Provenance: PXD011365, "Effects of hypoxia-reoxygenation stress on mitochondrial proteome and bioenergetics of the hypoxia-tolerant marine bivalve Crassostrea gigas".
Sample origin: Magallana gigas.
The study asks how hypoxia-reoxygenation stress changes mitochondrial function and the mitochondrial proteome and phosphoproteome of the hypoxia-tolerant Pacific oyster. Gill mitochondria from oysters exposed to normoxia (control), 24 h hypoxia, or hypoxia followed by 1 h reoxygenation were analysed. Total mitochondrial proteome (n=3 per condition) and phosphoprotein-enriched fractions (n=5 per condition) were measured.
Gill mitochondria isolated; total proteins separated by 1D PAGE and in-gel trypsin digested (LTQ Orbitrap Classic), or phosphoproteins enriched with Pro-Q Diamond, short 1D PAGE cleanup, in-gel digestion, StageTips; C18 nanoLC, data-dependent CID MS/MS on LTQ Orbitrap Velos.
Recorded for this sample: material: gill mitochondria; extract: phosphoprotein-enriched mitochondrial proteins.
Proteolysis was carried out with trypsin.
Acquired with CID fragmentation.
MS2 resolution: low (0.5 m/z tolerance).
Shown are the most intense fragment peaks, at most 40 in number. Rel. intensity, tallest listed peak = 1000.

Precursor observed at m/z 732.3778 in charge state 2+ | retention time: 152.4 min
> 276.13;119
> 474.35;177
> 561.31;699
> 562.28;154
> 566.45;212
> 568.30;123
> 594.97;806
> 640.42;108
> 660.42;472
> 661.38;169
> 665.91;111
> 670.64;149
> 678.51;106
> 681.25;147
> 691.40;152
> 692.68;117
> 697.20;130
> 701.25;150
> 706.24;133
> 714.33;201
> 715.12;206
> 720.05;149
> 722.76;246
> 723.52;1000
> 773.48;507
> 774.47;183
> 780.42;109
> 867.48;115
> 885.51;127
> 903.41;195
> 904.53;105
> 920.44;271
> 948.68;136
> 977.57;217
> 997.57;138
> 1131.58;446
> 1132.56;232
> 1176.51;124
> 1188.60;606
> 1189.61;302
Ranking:
- C(+71.04)TGPGGFIVSWIR: fair
Marked peaks: precursor-18^2+ (723.52), y11^2+ (594.97), y4 (561.31), y11 (1188.60), y6 (773.48), y5 (660.42), y10 (1131.58), y11 iso1 (1189.61), y7 (920.44), y10 iso1 (1132.56), y8 (977.57), y10^2+ (566.45), b9 (903.41), y6 iso1 (774.47), y3 (474.35), y5 iso1 (661.38), y4 iso1 (562.28), b7 (691.40), b9-18 (885.51), b11 (1176.51), b2 (276.13), b9 iso1 (904.53)